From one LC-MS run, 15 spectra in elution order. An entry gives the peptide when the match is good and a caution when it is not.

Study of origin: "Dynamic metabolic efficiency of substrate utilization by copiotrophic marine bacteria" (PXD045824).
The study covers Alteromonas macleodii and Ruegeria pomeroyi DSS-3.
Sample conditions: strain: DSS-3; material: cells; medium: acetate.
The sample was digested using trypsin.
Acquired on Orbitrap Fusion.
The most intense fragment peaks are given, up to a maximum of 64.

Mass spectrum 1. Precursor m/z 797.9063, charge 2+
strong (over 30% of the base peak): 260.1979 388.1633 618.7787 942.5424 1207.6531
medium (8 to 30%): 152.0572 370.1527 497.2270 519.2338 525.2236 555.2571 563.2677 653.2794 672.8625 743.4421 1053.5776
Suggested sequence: SYHHQAQGQAQVLK
Conf.: 0.99
Calculated mass: 1593.8012 Da; Protein: Xanthine-guanine phosphoribosyltransferase (gpt, Q5LRI5); Taxon: Ruegeria pomeroyi
Matched peaks:
388.16 b3
1207.65 y11
942.54 y9
618.78 b11²⁺
260.20 y2
497.23 a4
370.15 b3-H2O
519.23 b9²⁺
525.22 b4
1053.58 y10-NH3
672.86 y12²⁺
743.44 y7
653.28 b5

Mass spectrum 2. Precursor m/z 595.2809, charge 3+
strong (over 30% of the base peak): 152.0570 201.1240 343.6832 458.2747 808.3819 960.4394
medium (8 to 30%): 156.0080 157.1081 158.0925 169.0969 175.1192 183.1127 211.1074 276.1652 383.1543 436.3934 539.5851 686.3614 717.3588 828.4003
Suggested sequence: APPPEQHEPDPERER
Conf.: 0.60
Matched peaks:
808.38 y13²⁺
343.68 y5²⁺
686.36 y5
175.12 y1
169.10 b2
158.09 y1-NH3
157.11 y1-H2O

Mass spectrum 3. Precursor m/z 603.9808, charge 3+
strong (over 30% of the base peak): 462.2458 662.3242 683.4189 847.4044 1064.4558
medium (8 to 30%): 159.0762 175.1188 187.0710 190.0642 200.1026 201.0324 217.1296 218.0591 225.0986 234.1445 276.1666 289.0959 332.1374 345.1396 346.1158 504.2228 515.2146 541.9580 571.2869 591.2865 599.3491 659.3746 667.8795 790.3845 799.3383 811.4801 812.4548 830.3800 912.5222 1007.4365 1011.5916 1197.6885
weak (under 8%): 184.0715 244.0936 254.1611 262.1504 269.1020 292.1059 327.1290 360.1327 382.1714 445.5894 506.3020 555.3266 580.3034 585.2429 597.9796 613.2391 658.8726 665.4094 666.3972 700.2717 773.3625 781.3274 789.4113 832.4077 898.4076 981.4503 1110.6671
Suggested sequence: ADGTMHSVVTQPRPVSK
Conf.: 0.99
Calculated mass: 1808.9203 Da; Protein: Non-ribosomal peptide synthetase (SPO0847, Q5LV55); Taxon: Ruegeria pomeroyi
Matched peaks:
683.42 y6
912.52 y8
667.88 y12²⁺
234.14 y2
187.07 b2
541.96 y15³⁺
799.34 b8
599.35 y11²⁺
159.08 a2
1197.69 y11
1011.59 y9
811.48 y7
345.14 b4
659.37 y12-H2O²⁺ isotope
781.33 b8-H2O
327.13 b4-H2O
597.98 prec-H2O³⁺
666.40 y6-NH3
898.41 b9
613.24 b6
585.24 a6
506.30 y9²⁺
1110.67 y10
665.41 y6-H2O
658.87 y12-H2O²⁺
244.09 b3
580.30 y16³⁺
700.27 b7
832.41 b16²⁺
981.45 b10-H2O
Probable second peptide in the scan: AAGC(cam)GQAEWTR (2+, m/z 603.77): y1 175.12, b3 200.10, y2 276.17, b4 360.13, y3 462.25, y4 591.29, y5 662.32, y6 790.38, y7 847.40, y8 1007.44, y9 1064.46

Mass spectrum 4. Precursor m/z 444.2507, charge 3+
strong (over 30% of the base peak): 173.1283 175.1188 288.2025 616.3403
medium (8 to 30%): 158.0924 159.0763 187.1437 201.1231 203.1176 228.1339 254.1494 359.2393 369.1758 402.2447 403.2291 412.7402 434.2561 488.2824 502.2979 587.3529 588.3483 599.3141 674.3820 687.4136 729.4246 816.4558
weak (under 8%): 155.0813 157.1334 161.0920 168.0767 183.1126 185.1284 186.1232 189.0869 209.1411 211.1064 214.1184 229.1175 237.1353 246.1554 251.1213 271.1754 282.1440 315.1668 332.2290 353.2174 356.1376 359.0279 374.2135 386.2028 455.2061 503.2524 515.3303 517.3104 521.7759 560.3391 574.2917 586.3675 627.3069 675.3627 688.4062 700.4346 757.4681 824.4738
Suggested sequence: VNQIGSLTETLR
Conf.: 0.45
Matched peaks:
288.20 y2
616.34 y11²⁺
175.12 y1
599.31 b6
158.09 y1-NH3
186.12 a2
271.18 y2-NH3
386.20 int QIGS
214.12 b2
Probable second peptide in the scan: STVSMHVASALAR (3+, m/z 443.90): b2 189.09, y2 246.16, y3 359.24, y5 517.31, y6 588.35, y7 687.41, y8 824.47

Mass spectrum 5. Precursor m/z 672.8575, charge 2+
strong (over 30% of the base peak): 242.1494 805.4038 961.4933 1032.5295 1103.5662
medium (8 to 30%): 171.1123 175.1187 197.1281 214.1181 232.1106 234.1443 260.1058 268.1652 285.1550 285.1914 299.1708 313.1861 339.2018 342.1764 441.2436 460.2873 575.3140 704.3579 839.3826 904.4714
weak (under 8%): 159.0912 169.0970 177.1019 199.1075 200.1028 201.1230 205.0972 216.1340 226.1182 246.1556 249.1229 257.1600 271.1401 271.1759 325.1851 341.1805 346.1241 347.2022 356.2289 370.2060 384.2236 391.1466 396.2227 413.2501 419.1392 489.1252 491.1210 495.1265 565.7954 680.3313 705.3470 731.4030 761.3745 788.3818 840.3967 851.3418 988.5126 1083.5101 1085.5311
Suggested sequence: AAVAAGVTEDLTAR
Conf.: 0.99
Calculated mass: 1343.7045 Da; Protein: Alanine--tRNA ligase (alaS, Q5LRU1); Taxon: Ruegeria pomeroyi
Matched peaks:
961.49 y9
805.40 y7
1032.53 y10
242.15 b3
1103.57 y11
460.29 y4
313.19 b4
175.12 y1
904.47 y8
575.31 y5
171.11 int AV
704.36 y6
285.19 a4
441.24 b6
299.17 int VAAG
347.20 y3
246.16 y2
200.10 int AAG
201.12 int VT
356.23 a5
384.22 b5
413.25 a6
346.12 int TED
788.38 y7-NH3

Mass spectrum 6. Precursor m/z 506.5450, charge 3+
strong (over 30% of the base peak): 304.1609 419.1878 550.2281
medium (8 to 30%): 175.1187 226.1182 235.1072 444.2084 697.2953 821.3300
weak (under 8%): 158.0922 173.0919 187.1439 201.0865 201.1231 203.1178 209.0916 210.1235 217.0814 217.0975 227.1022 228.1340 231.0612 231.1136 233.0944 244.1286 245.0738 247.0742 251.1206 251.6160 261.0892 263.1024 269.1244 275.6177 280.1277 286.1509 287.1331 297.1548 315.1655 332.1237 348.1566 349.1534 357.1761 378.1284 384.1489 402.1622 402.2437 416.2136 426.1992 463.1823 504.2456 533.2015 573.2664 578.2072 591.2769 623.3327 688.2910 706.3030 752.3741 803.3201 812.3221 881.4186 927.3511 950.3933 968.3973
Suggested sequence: DKAEFDDFMDER
Conf.: 0.99
Calculated mass: 1516.6140 Da; Protein: DUF2852 domain-containing protein (SPO2567, Q5LQC5); Taxon: Ruegeria pomeroyi
Matched peaks:
304.16 y2
419.19 y3
550.23 y4
175.12 y1
821.33 b7
697.30 y5
444.21 b4
226.12 b2-H2O
235.11 int FD-CO
706.30 b6
244.13 b2
812.32 y6
591.28 b5
315.17 b3
263.10 int FD
297.15 b3-H2O
201.09 int AE
378.13 int FDD
286.15 y2-H2O
158.09 y1-NH3
287.13 y2-NH3
803.32 b7-H2O
231.06 int DD
402.16 y3-NH3
426.20 b4-H2O
573.27 b5-H2O
173.09 int AE-CO
688.29 b6-H2O
968.40 b8
533.20 y4-NH3
227.10 b2-NH3
463.18 int AEFD
349.15 y5²⁺
275.62 y4²⁺
927.35 y7
247.07 int MD
348.16 int AEF
416.21 a4
950.39 b8-H2O

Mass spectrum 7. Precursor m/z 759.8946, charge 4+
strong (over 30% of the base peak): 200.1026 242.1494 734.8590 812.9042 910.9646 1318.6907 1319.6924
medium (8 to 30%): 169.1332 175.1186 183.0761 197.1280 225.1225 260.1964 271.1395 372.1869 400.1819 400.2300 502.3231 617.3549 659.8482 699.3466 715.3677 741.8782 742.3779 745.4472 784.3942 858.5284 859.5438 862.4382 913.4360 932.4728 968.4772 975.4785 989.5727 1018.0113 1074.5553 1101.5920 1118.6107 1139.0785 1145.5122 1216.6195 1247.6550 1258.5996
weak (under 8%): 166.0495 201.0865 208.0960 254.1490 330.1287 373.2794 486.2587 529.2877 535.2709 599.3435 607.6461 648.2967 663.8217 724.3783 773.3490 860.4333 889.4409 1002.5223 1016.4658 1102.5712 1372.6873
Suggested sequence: LQFEGGKELVDPVGVAAQERPGTEEPQR
Conf.: 0.90
Calculated mass: 3035.5312 Da; Protein: Efflux ABC transporter, transmembrane ATP-binding protein (SPO3030, Q5LP22); Taxon: Ruegeria pomeroyi
Matched peaks:
812.90 y15²⁺
910.96 y17²⁺
200.10 int AQ
242.15 b2
734.86 y13²⁺
968.48 y18²⁺
271.14 int AAQ
699.35 y12²⁺
862.44 y16²⁺
400.23 y3
932.47 y26³⁺
1216.62 b11
169.13 int PV-CO
225.12 b2-NH3
1018.01 y19²⁺
784.39 y14²⁺
913.44 y8
1074.56 y20²⁺
175.12 y1
1101.59 b10
1139.08 y21²⁺
372.19 b3-NH3
400.18 y7-NH3²⁺
197.13 int PV
1002.52 b9
607.65 y17³⁺
1102.57 b21-NH3²⁺
889.44 b8
535.27 y9²⁺
254.15 int PVG
663.82 y11²⁺

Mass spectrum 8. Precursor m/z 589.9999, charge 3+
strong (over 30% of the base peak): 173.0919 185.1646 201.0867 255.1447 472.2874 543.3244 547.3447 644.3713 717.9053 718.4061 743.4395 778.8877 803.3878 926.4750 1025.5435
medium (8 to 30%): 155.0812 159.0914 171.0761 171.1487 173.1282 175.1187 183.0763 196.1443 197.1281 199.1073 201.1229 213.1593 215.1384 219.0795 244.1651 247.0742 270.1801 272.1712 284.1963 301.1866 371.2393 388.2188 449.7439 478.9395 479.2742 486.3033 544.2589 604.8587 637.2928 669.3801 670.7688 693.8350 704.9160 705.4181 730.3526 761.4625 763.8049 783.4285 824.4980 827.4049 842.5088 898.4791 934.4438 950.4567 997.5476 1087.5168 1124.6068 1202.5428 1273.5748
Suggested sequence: DMIVRDPVVVTATVPR
Conf.: 0.99
Calculated mass: 1766.9713 Da; Protein: PAN domain protein (SPO0133, Q5LWT4); Taxon: Ruegeria pomeroyi
Matched peaks:
644.37 y6
926.48 b8
185.16 int IV-CO
472.29 y4
543.32 y5
1025.54 b9
743.44 y7
255.14 y2-NH3
173.09 int TA
175.12 y1
730.35 b6
898.48 a8
219.08 a2
824.50 y8-H2O
272.17 y2
842.51 y8
997.55 a9
247.07 b2
213.16 int IV
827.40 b7
197.13 int PV
371.24 y3
761.46 y14²⁺
201.12 int VT
155.08 int TA-H2O
1124.61 b10
705.42 y13²⁺ isotope
704.92 y13²⁺
173.13 int VT-CO

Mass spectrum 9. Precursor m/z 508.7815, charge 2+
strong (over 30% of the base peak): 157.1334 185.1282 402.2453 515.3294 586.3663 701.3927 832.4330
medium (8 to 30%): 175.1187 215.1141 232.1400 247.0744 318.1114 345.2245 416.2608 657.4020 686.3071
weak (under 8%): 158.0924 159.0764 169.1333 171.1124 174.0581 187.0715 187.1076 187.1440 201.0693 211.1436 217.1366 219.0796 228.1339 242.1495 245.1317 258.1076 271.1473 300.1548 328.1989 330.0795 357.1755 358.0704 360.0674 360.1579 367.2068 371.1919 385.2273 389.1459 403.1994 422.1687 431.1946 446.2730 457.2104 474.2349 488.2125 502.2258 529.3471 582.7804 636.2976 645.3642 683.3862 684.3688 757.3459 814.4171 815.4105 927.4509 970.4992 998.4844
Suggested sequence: ALMDALGIGR
Conf.: 0.99
Calculated mass: 1015.5485 Da; Protein: Hydrolase, alpha/beta fold family (SPO1499, Q5LTB5); Taxon: Ruegeria pomeroyi
Matched peaks:
832.43 y8
157.13 a2
701.39 y7
586.37 y6
402.25 y4
185.13 b2
515.33 y5
318.11 int MDA
175.12 y1
247.07 int MD
232.14 y2
215.11 y2-NH3
345.22 y3
217.14 int LM-CO
357.18 int DALG
158.09 y1-NH3
431.19 b4
219.08 int MD-CO
300.15 int DAL
171.11 int LG
360.16 int LMD
242.15 int ALG
328.20 y3-NH3
814.42 y8-H2O
187.07 int DA
228.13 int GIG
245.13 int LM
684.37 y7-NH3
815.41 y8-NH3
683.39 y7-H2O
403.20 a4
159.08 int DA-CO

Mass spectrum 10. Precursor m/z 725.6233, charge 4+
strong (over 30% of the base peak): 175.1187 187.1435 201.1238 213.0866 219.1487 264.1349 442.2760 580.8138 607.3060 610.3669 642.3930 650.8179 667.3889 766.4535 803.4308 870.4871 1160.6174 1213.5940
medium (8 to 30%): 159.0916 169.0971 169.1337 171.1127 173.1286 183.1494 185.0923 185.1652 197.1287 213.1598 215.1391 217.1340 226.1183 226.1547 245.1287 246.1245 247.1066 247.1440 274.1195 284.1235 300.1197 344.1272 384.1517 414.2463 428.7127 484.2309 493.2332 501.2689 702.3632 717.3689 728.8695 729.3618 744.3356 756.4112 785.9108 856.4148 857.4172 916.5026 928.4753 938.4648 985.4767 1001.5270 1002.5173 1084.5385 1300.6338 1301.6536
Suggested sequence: FVPDAPKDPYTVLGVSPDMPMPEIRK
Conf.: 0.90
Calculated mass: 2898.4660 Da; Protein: DnaJ-like protein DjlA, putative (SPO1108, Q5LUE6); Taxon: Ruegeria pomeroyi
Matched peaks:
870.49 y7
219.15 a2
642.39 y5
607.31 y10²⁺
1213.59 y10
650.82 y11²⁺
284.12 int PDA
300.12 int SPD
1300.63 y11
756.41 y6-NH3
728.87 y13²⁺
1001.53 y8
501.27 y8²⁺
247.14 b2
344.13 int PDM

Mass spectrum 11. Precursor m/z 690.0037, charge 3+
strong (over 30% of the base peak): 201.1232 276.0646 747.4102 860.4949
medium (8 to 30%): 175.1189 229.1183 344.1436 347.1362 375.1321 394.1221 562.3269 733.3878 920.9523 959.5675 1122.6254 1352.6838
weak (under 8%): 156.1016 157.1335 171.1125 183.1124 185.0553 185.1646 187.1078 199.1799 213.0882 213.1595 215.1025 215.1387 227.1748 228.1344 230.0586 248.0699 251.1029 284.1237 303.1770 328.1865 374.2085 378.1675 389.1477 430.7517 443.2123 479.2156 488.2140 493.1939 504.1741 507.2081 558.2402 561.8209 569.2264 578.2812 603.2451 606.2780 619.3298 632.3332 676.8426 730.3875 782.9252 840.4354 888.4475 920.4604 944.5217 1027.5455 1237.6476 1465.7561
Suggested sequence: DIC(cam)DVLDDYVIGQSTAKR
Conf.: 0.99
Calculated mass: 2066.9943 Da; Protein: ATP-dependent Clp protease ATP-binding subunit ClpX (clpX, Q5LUP9); Taxon: Ruegeria pomeroyi
Matched peaks:
201.12 a2
747.41 y7
860.49 y8
276.06 int C(cam)D
375.13 int C(cam)DV
175.12 y1
229.12 b2
959.57 y9
1352.68 y12
562.33 y5
733.39 y13²⁺
344.14 int LDD
394.12 int DDY
1122.63 y10
676.84 y12²⁺
782.93 y14²⁺
504.17 b4
1465.76 y13
840.44 y15²⁺
1237.65 y11
215.10 int DV
185.16 int VL-CO
920.46 y16²⁺
493.19 int DDYV
603.25 b5
187.11 int DV-CO
507.21 int LDDY
430.75 y8²⁺
213.16 int VL
389.15 b3
171.11 int IG
378.17 int DYV
488.21 int IC(cam)DV
374.21 y7²⁺
619.33 y11²⁺
730.39 y7-NH3
561.82 y10²⁺
328.19 int DVL
443.21 int DVLD
248.07 int C(cam)D-CO

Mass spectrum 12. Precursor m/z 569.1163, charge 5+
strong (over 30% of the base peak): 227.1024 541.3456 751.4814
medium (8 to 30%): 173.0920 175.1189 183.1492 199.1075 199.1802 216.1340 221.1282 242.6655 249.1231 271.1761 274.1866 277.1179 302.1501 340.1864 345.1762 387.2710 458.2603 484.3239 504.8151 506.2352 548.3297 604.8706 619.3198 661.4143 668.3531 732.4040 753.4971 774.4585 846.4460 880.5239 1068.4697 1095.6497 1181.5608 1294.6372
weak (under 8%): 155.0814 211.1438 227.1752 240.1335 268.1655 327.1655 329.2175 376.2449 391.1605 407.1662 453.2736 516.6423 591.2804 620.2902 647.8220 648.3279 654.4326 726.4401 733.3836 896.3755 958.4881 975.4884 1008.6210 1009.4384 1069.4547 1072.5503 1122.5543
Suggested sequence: ATFENPGDHVLLPEIISKEPLGPLVR
Conf.: 0.99
Calculated mass: 2840.5436 Da; Protein: Glutamate/glutamine/aspartate/asparagine ABC transporter, periplasmic substrate-binding protein (SPO0519, Q5LW24); Taxon: Ruegeria pomeroyi
Matched peaks:
751.48 y7
541.35 y5
227.10 int PE
880.52 y8
216.13 int SK
484.32 y4
387.27 y3
548.33 y10²⁺
173.09 b2
249.12 int TF
242.67 y4²⁺
340.19 int LPE
175.12 y1
199.11 int PE-CO
604.87 y11²⁺
277.12 int FE
1294.64 b12
1181.56 b11
345.18 int SKE
458.26 int ISKE
274.19 y2
1095.65 y10
1068.47 b10
221.13 int TF-CO
302.15 b3-H2O
661.41 y12²⁺
183.15 int LP-CO
271.18 y5²⁺
774.46 y14²⁺
506.24 int PGDHV
199.18 int LL-CO
619.32 int PGDHVL
504.82 y9²⁺
211.14 int LP
327.17 int SKE-H2O
376.24 y7²⁺
155.08 b2-H2O
654.43 y6
391.16 int FEN
407.17 int PGDH
268.17 int PLG
1008.62 y9
516.64 y14³⁺
648.33 b12²⁺ isotope
329.22 int ISK
591.28 b11²⁺
453.27 int LLPE
227.18 int LL
647.82 b12²⁺

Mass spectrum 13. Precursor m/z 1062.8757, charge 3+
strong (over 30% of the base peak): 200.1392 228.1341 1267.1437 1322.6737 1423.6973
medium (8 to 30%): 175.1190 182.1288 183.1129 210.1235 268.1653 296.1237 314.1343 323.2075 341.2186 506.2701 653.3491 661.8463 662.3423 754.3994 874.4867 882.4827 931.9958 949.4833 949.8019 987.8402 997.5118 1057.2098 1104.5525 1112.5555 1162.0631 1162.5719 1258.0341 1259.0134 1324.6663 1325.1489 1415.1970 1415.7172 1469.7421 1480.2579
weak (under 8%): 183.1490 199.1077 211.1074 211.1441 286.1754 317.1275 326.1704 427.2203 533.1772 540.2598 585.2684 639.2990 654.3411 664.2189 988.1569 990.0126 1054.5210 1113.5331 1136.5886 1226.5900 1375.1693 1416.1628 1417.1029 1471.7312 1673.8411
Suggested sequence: QVIPTDPLDTEDDSVRVALNQNLFPAYR
Conf.: 0.90
Calculated mass: 3185.5993 Da; Protein: 7-alpha-hydroxysteroid dehydrogenase, putative (SPO3654, Q5LMA9); Taxon: Ruegeria pomeroyi
Matched peaks:
1267.14 y22²⁺
228.13 b2
1423.70 y25²⁺
200.14 a2
341.22 b3
314.13 int PTD
1104.55 y19²⁺
210.12 b2-H2O
323.21 b3-H2O
1324.67 y23²⁺
175.12 y1
1162.57 y20²⁺ isotope
874.49 y15²⁺
932.00 y16²⁺
296.12 int PTD-H2O
653.35 y5
1162.06 y20²⁺
1480.26 y26²⁺
506.27 y4
1415.20 y25-NH3²⁺
1057.21 prec-NH3³⁺
1375.17 y24²⁺
199.11 int PT
211.11 b2-NH3
427.22 int IPTD
183.15 int IP-CO
1471.73 y26-NH3²⁺
211.14 int IP
639.30 int PTDPLD
654.34 b6
326.17 int DPL

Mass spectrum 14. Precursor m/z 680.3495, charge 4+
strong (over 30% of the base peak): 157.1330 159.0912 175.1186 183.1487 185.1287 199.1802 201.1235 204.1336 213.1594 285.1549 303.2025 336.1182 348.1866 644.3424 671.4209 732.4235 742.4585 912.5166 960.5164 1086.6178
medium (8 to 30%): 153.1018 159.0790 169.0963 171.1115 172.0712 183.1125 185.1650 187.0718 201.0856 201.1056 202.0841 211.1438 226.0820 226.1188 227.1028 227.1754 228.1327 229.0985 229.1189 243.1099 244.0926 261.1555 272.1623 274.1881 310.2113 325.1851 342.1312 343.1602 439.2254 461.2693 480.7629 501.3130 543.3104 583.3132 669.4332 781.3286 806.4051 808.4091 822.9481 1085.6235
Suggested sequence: APSEVVAATSAFLQNSGQPMASLISGGK
Conf.: 0.90
Calculated mass: 2717.3694 Da; Protein: Peptidoglycan binding-like domain-containing protein (SPO2746, Q5LPV3); Taxon: Ruegeria pomeroyi
Matched peaks:
960.52 y10
732.42 y8
348.19 y4
204.13 y2
169.10 b2
461.27 y5
228.13 a3
261.16 y3
480.76 y10²⁺
583.31 b6

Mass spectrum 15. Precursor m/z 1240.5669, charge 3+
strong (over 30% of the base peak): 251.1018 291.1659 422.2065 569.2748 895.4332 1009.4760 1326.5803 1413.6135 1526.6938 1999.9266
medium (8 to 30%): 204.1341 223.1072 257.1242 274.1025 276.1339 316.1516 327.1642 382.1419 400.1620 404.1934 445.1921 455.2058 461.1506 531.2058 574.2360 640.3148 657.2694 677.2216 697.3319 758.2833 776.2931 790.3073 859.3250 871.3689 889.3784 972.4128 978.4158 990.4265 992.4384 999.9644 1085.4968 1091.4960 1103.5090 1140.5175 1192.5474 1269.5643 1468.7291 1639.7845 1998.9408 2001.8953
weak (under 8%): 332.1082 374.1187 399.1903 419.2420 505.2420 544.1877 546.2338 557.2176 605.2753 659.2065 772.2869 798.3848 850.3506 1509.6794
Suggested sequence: ISDEETDVTLSADAETFQQILSGEMNPTGAFMSGK
Conf.: 0.99
Calculated mass: 3718.6866 Da; Protein: Sterol carrier family protein (SPO1415, Q5LTJ9); Taxon: Ruegeria pomeroyi
Matched peaks:
895.43 y9
1413.61 y14
291.17 y3
1326.58 y13
569.27 y5
1526.69 y15
422.21 y4
1009.48 y10
697.33 y7
1140.52 y11
972.41 b9-H2O
204.13 y2
889.38 b8
790.31 b7
461.15 int SDEE
574.24 b5
640.31 y6
1639.78 y16
1085.50 b10-H2O
1269.56 y12
257.12 int QQ
657.27 b6-H2O
1103.51 b10
276.13 y5-H2O²⁺
990.43 b9
404.19 y4-H2O
871.37 b8-H2O
274.10 int SAD
327.16 int PTGA
316.15 b3
445.19 b4
332.11 int SDE
505.24 y10²⁺
374.12 int DEE
605.28 int PTGAFM
1509.68 y15-NH3
798.38 y8